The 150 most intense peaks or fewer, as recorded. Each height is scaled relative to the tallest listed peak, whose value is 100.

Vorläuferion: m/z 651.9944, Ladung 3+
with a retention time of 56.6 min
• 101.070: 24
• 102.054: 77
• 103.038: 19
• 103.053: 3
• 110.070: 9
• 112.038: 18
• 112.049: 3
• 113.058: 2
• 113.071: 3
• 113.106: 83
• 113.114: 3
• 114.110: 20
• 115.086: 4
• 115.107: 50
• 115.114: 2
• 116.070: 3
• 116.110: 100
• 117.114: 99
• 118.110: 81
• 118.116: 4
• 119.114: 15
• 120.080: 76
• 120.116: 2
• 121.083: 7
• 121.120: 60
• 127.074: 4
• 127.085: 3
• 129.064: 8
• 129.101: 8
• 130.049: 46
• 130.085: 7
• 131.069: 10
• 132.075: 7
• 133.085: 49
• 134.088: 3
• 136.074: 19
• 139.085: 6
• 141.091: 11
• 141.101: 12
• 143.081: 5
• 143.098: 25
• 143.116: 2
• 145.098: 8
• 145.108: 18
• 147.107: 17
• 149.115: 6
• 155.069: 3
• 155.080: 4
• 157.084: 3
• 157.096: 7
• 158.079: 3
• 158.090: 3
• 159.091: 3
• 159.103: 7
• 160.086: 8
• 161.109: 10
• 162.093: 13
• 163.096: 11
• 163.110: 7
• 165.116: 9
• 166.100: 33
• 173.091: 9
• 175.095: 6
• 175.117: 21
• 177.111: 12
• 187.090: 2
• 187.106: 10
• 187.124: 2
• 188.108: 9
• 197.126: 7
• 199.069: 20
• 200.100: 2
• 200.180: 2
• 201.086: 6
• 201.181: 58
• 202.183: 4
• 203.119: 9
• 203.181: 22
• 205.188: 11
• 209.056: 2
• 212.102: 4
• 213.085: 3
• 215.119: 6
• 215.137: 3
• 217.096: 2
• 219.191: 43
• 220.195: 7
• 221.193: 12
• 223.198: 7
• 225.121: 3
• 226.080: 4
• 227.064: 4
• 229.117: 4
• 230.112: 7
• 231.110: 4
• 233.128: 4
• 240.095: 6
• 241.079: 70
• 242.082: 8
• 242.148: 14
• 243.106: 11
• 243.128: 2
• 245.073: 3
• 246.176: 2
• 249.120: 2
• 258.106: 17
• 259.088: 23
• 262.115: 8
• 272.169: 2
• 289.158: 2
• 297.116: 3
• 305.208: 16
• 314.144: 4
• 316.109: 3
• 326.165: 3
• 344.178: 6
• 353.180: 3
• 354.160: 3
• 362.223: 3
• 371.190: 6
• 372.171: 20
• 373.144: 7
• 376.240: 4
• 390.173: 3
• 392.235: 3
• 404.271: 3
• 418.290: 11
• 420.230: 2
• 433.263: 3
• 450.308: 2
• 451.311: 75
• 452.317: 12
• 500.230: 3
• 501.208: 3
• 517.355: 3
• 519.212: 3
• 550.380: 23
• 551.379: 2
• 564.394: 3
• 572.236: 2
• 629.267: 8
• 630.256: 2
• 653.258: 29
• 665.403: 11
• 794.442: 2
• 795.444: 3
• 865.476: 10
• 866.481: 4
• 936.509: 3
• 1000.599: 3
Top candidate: [+42.0106]-SELQEFNQAAEDVK[+304.2054]
ID confidence: secure
Not ruled out: n/a
Formula: C77[13C]7H132N21[15N]O31 | Monoisotopic mass: 1952.9634 Da | Precursor mass error: -1.0 ppm | Explained intensity: 50% | Cleavages seen: 11 of 13 | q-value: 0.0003 | Protein match: Acyl-CoA binding protein 1, isoform A (Acbp1, Q9VLS4) | Residues: 2-15 | Measured neutral mass: 1952.961 Da
Matched peaks: 101.07: Imm-Q; 102.05: a1; 113.11: tag reporter; 113.11: tag reporter; 114.11: tag reporter; 115.11: tag reporter; 115.11: tag reporter; 116.11: tag reporter; 117.11: tag reporter; 118.11: tag reporter; 118.12: tag reporter; 119.11: tag reporter; 120.12: tag reporter; 121.12: tag reporter; 130.05: b1; 241.08: b2-H2O; 242.08: b2-H2O M+1; 259.09: b2; 305.21: tag ion; 314.14: NQA internal; 316.11: AED internal; 344.18: a3; 354.16: b3-H2O; 371.19: ELQ internal; 372.17: b3; 390.17: FNQ internal; 451.31: y1; 452.32: y1 M+1; 500.23: b4; 519.21: QEFN internal; 550.38: y2; 551.38: y2 M+1; 629.27: b5; 665.40: y3; 794.44: y4; 865.48: y5; 866.48: y5 M+1; 936.51: y6

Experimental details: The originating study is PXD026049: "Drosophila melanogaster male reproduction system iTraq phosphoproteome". Species of origin: Drosophila melanogaster. Male reproductive systems (testis, accessory gland, ejaculatory duct and bulb) dissected; proteins extracted, digested, iTRAQ-labelled, phosphopeptides enriched with TiO2; LC-MS/MS on Q Exactive HF. Conditions of this sample: material: male reproductive system (testis, accessory gland, ejaculatory duct, ejaculatory bulb); extract: TiO2 phosphopeptide enrichment; mixed conditions: Wolbachia wMel-infected and uninfected males, 3 replicates each. For digestion, trypsin was used. Acquired on Q Exactive HF with HCD.